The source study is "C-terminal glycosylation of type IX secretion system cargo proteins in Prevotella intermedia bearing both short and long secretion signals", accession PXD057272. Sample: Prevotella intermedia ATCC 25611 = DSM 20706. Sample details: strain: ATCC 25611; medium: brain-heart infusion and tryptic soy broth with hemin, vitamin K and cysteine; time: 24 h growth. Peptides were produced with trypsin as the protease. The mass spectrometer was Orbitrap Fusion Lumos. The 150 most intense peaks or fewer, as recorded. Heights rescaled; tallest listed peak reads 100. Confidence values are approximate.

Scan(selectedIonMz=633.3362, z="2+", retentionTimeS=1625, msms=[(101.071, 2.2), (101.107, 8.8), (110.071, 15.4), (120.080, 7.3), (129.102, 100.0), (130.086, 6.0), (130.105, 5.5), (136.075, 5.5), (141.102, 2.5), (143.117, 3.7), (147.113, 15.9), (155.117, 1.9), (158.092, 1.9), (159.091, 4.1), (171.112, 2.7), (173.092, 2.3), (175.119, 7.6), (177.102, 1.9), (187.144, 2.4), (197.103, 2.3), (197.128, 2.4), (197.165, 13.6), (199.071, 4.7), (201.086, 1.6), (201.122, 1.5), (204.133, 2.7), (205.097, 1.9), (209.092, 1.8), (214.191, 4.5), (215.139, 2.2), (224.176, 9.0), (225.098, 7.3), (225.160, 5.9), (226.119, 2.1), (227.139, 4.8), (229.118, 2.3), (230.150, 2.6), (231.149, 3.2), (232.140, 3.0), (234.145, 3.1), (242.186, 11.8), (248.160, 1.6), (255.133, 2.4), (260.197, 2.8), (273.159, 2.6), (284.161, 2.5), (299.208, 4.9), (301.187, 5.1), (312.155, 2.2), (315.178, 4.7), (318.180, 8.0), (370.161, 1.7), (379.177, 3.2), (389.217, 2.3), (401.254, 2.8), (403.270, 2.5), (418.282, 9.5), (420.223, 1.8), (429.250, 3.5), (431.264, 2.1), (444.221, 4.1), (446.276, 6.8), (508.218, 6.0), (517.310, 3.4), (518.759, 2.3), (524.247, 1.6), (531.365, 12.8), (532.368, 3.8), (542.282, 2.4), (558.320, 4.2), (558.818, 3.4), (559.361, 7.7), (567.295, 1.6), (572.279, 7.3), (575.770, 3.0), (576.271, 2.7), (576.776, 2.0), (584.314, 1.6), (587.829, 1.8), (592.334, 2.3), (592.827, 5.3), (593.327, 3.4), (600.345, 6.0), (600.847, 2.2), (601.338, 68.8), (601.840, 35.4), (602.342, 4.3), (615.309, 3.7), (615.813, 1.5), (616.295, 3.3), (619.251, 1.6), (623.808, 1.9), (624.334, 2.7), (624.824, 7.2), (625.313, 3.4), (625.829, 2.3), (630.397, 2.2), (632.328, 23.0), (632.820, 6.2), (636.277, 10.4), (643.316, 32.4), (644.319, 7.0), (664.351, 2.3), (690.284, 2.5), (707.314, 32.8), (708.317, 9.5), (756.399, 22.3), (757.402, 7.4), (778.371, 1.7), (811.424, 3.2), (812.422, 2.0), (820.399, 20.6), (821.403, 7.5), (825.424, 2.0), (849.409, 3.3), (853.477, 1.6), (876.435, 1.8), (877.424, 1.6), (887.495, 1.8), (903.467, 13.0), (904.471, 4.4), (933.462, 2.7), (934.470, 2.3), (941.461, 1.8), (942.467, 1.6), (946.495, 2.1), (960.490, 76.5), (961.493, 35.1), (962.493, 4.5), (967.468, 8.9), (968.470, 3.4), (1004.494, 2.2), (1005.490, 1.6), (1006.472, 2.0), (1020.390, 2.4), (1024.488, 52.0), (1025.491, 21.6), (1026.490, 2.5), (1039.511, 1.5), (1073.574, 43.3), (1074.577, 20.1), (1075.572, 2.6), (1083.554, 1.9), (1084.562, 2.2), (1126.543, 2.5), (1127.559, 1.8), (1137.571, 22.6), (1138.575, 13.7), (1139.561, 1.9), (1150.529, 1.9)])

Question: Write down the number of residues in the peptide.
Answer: The peptide has 11 residues.

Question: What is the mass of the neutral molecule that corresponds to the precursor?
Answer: The m/z less the proton mass (1.00728), all multiplied by 2, is 1264.658 Da.

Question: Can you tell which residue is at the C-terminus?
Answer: Arginine, R.

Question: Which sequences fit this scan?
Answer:
1. KLGFIAQEM(ox)GR [secure]

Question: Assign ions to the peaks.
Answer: 175.119 y1; 232.140 y2; 379.177 y3; 508.218 y4; 636.277 y5; 707.314 y6; 820.399 y7; 967.468 y8; 1024.488 y9; 1137.571 y10; 242.186 b2; 299.208 b3; 446.276 b4; 559.361 b5; 630.397 b6; 887.495 b8; 158.092 y1-NH3; 315.178 y3-CH4SO; 444.221 y4-CH4SO; 572.279 y5-CH4SO; 619.251 y5-NH3; 643.316 y6-CH4SO; 690.284 y6-NH3; 756.399 y7-CH4SO; 903.467 y8-CH4SO; 960.490 y9-CH4SO; 1006.472 y9-H2O; 1073.574 y10-CH4SO; 224.176 b2-H2O; 225.160 b2-NH3; 429.250 b4-NH3; 101.107 a1; 214.191 a2; 418.282 a4; 531.365 a5; 601.338 p-CH4SO 2+; 624.334 p-H2O 2+; 624.824 p-NH3 2+; 318.180 internal LGF; 389.217 internal GFIA; 431.264 internal LGFI; 101.071 imm. Q; 120.080 imm. F; 532.368 a5 isotope; 601.840 p-CH4SO 2+ isotope; 602.342 p-CH4SO 2+ 2nd isotope; 644.319 y6-CH4SO isotope; 708.317 y6 isotope; 757.402 y7-CH4SO isotope; 821.403 y7 isotope; 904.471 y8-CH4SO isotope; 961.493 y9-CH4SO isotope; 962.493 y9-CH4SO 2nd isotope; 968.470 y8 isotope; 1025.491 y9 isotope; 1026.490 y9 2nd isotope; 1074.577 y10-CH4SO isotope; 1075.572 y10-CH4SO 2nd isotope; 1138.575 y10 isotope

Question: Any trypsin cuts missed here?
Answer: 1 altogether: after K1.